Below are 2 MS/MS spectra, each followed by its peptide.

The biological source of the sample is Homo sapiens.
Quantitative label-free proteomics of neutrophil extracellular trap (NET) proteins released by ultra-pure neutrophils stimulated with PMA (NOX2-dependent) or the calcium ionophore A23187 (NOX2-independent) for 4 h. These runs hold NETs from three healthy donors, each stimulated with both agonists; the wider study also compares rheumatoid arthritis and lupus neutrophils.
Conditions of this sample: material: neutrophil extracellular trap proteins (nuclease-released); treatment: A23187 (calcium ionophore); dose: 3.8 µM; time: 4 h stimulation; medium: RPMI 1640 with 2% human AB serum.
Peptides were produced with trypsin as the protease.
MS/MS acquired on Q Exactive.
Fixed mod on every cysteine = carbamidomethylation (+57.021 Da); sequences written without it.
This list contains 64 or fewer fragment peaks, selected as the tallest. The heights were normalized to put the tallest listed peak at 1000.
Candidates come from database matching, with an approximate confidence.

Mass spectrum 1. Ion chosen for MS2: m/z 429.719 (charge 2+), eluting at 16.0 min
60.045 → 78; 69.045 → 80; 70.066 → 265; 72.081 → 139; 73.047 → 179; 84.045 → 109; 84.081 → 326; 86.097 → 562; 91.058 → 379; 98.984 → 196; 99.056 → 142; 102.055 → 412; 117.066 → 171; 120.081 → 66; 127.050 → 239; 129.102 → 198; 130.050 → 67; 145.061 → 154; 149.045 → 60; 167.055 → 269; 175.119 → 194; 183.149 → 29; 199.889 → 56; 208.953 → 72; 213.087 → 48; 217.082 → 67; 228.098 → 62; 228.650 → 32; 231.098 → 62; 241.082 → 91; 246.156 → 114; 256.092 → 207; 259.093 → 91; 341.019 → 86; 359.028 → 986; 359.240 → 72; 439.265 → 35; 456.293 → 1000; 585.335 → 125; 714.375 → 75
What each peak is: 175.119 y1 +R, 246.156 y2 +A, 359.240 y3 +L, 456.293 y4 +P, 228.650 y4^2, 585.335 y5 +E, 714.375 y6 +E, 145.061 b2 +GS, 439.265 y4-NH3, 127.050 b2-H2O, 256.092 b3-H2O, 117.066 a2, 217.082 int(SE), 231.098 int(EE-CO), 241.082 int(EE-H2O), 259.093 int(EE), 60.045 S immonium, 70.066 P immonium, 84.045 E-H2O immonium, 86.097 L/I immonium, 102.055 E immonium
Candidates:
- GSEEPLAR - very strong

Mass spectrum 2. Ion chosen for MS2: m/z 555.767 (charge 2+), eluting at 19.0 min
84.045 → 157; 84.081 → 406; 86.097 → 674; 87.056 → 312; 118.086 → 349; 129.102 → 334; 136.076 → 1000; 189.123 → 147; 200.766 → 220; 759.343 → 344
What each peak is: 118.086 y1 +V, 189.123 y2 +A, 759.343 b6, 84.045 E-H2O immonium, 84.081 K-NH3 immonium, 86.097 L/I immonium, 87.056 N immonium, 136.076 Y immonium
Candidates:
- KLENCNYAV - strong